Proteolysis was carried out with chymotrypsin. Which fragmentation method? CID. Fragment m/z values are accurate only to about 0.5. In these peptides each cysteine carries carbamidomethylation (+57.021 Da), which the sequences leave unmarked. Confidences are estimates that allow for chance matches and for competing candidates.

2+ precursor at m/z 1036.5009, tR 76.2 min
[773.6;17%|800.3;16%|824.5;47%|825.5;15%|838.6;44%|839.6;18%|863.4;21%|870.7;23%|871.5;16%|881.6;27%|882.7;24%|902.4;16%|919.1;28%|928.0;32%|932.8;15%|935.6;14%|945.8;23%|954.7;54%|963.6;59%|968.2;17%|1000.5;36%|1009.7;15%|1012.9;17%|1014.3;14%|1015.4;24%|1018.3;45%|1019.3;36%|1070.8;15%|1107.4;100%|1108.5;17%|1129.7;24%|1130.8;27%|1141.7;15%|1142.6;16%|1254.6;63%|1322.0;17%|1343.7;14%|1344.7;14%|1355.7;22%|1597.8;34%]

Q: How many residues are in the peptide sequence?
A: Length: 21 residues.

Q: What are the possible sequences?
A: SDGNSQGATPAAIEKAVQEAQ (near certain, 99%)

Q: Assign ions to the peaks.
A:
mz,ion
773.6,y7
800.3,b9-H2O
902.4,y8
928.0,b19++
935.6,y19++
963.6,b20++
1015.4,y9
1254.6,y12
1355.7,y13
1597.8,b17

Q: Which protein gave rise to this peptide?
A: Collagen alpha-1(VI) chain (COL6A1, P12109), residues 943 to 963.

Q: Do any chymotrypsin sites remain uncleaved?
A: There are none.